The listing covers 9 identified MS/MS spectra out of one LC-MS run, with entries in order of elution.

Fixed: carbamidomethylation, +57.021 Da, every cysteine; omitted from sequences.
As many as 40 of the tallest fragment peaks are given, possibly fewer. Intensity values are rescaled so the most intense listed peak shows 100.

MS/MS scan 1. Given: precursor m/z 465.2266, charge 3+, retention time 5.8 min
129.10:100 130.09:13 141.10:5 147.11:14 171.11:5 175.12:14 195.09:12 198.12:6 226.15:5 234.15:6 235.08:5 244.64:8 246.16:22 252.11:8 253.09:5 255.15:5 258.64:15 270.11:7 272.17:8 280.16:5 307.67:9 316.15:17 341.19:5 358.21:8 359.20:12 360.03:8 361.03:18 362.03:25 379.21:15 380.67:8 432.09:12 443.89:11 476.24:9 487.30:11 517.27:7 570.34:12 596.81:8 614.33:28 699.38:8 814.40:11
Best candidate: HGLAHDEM(+15.99)KSPR, probability 99%
Molecular formula: C57H92N20O19S
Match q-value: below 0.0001
Explained peaks:
  175.12 y_1
  195.09 b_2
  255.15 y_2-17
  258.64 b_5^2
  272.17 y_2
  316.15 b_6^2
  359.20 y_3
  379.21 b_4
  380.67 b_7^2
  443.89 parent-64^3
  487.30 y_4
  570.34 y_5-64
  699.38 y_6-64

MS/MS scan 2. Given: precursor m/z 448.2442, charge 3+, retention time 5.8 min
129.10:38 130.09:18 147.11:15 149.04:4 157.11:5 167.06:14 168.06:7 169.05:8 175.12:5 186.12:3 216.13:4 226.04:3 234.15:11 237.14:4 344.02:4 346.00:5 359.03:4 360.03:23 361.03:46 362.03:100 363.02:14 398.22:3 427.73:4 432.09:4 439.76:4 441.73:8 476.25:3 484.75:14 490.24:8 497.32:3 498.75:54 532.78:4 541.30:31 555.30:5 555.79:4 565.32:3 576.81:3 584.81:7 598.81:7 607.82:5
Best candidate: RPSRPSNSNISK, probability 90%
Molecular formula: C54H95N21O19
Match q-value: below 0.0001
Explained peaks:
  129.10 y_1-18
  130.09 y_1-17
  147.11 y_1
  216.13 y_2-18
  234.15 y_2
  237.14 b_2-17
  398.22 b_7^2
  441.73 b_8^2
  490.24 b_9-17^2
  498.75 b_9^2
  555.30 b_10^2
  584.81 y_11-18^2
  598.81 b_11^2

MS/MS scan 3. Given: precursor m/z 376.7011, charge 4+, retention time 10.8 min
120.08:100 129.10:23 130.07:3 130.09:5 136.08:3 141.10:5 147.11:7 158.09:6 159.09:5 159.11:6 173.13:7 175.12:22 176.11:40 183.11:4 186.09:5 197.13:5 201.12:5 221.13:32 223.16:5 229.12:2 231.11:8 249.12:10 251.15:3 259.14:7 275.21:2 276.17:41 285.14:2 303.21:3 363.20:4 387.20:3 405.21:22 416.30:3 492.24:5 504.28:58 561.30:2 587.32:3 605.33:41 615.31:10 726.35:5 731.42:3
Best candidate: (-17.03)-QLFHRLPHETSR, probability 90%
Molecular formula: C67H102N22O18
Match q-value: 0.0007
Explained peaks:
  120.08 imm(F)
  158.09 y_1-17
  175.12 y_1
  197.13 a_2
  363.20 y_3
  492.24 y_4
  726.35 y_6

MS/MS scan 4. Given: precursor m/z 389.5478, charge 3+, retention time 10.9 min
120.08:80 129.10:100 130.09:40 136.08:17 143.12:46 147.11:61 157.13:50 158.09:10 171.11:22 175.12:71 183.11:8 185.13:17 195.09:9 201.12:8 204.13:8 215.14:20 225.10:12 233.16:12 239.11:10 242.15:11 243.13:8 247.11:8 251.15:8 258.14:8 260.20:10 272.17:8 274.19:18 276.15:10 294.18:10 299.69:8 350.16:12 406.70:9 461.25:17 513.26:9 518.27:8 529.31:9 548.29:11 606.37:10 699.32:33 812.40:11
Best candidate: IAVALGENHSR, probability 99%
Molecular formula: C49H83N17O16
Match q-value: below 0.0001
Explained peaks:
  157.13 a_2
  158.09 y_1-17
  175.12 y_1
  185.13 b_2
  242.15 int AVA
  350.16 y_6^2
  406.70 y_7^2
  513.26 y_4
  518.27 y_10-18^2
  699.32 y_6
  812.40 y_7

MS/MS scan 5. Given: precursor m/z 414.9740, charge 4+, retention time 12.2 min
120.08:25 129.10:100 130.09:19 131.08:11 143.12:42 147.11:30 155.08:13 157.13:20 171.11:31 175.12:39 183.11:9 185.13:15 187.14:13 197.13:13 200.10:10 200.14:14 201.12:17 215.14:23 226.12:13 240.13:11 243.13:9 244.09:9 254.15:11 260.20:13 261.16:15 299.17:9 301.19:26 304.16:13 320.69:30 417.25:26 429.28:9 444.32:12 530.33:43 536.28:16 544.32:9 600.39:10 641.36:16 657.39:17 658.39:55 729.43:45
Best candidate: IGTLEKEHNVFQNK, probability 90%
Molecular formula: C73H117N21O23
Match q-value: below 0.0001
Explained peaks:
  120.08 imm(F)
  129.10 y_1-18
  130.09 y_1-17
  131.08 y_2^2
  143.12 a_2
  147.11 y_1
  171.11 b_2
  254.15 b_3-18
  261.16 y_2
  536.28 y_4

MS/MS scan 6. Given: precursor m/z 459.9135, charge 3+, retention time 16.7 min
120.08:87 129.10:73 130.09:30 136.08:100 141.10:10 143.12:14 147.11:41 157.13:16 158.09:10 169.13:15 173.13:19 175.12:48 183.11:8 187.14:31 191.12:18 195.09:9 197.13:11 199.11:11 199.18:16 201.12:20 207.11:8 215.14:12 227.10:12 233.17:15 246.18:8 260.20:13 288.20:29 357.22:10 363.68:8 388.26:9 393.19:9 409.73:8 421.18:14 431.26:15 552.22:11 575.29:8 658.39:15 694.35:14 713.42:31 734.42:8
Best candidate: LPEGHMPEVAGLK, probability 90%
Molecular formula: C61H100N16O18S
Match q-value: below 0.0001
Explained peaks:
  129.10 y_1-18
  130.09 y_1-17
  147.11 y_1
  260.20 y_2
  357.22 y_7^2
  388.26 y_4
  575.29 y_11-18^2
  713.42 y_7

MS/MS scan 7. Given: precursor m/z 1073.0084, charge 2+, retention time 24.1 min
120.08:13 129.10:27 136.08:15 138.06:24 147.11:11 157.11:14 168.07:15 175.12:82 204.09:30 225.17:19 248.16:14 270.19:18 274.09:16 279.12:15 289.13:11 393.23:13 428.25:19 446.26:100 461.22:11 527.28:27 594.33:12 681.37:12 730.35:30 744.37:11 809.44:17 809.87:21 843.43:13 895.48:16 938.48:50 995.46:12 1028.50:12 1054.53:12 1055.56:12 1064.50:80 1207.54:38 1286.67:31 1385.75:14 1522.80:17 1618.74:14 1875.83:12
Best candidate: RLPCPPNCPDEVYQLMR, probability 90%
Molecular formula: C91H145N27O27S3
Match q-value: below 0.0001
Explained peaks:
  136.08 imm(Y)
  157.11 y_1-18
  175.12 y_1
  270.19 b_2
  289.13 y_2-17
  527.28 b_4
  809.44 y_6
  809.87 y_13^2
  938.48 y_7
  995.46 b_8
  1064.50 parent-17^2
  1207.54 b_10
  1618.74 y_13
  1875.83 y_15

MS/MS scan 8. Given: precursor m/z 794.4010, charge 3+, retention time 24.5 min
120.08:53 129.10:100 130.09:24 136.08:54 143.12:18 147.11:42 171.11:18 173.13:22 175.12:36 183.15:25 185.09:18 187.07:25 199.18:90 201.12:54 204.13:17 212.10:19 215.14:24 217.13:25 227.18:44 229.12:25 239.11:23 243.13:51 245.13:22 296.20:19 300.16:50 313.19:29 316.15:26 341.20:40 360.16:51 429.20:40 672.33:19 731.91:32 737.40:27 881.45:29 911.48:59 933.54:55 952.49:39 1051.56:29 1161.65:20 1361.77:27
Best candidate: ADIEMPFDPSKVVASGPGLEHGK, probability 99%
Molecular formula: C105H165N27O34S
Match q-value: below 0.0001
Explained peaks:
  120.08 imm(F)
  129.10 y_1-18
  130.09 y_1-17
  147.11 y_1
  187.07 b_2
  204.13 y_2
  212.10 int GPG
  300.16 b_3
  313.19 int PSK
  341.20 y_3
  360.16 int PFD
  429.20 b_4
  672.33 int PFDPSK
  731.91 y_15^2
  737.40 y_7
  881.45 y_9
  911.48 y_18^2
  952.49 y_10
  1051.56 y_11

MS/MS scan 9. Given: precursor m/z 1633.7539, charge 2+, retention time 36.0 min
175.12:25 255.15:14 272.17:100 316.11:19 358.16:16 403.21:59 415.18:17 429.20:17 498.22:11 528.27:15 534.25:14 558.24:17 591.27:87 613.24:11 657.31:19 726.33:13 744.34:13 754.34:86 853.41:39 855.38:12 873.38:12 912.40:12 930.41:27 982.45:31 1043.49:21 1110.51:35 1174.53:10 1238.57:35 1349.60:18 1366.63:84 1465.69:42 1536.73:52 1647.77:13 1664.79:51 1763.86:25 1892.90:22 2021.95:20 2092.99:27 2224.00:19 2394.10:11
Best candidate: VAEDLESEGLMAEEVQAVQQQEVYGMMPR, probability 99%
Molecular formula: C137H220N36O50S3
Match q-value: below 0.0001
Explained peaks:
  175.12 y_1
  255.15 y_2-17
  272.17 y_2
  316.11 int AED
  358.16 int EDL
  403.21 y_3
  415.18 b_4
  429.20 int AEDL
  528.27 b_5
  534.25 y_4
  591.27 y_5
  657.31 b_6
  726.33 b_7-18
  744.34 b_7
  754.34 y_6
  853.41 y_7
  855.38 b_8-18
  873.38 b_8
  912.40 b_9-18
  930.41 b_9
  982.45 y_8
  1043.49 b_10
  1110.51 y_9
  1174.53 b_11
  1238.57 y_10
  1349.60 y_11-17
  1366.63 y_11
  1465.69 y_12
  1536.73 y_13
  1647.77 y_14-17
  1664.79 y_14
  1763.86 y_15
  1892.90 y_16
  2021.95 y_17
  2092.99 y_18

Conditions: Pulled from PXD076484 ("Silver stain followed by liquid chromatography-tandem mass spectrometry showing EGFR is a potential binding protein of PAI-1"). Sample source (organism): Homo sapiens. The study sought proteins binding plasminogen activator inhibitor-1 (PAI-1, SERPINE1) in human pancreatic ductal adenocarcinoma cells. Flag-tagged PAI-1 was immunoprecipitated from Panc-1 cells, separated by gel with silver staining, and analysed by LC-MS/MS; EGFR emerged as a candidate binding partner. Experimental condition: strain: Panc-1; material: pancreatic ductal adenocarcinoma cells; treatment: pull-down with bait Flag-PAI-1; extract: anti-Flag immunoprecipitate. The digestion used trypsin. MS2 spectra: HCD, acquired on Q Exactive Plus.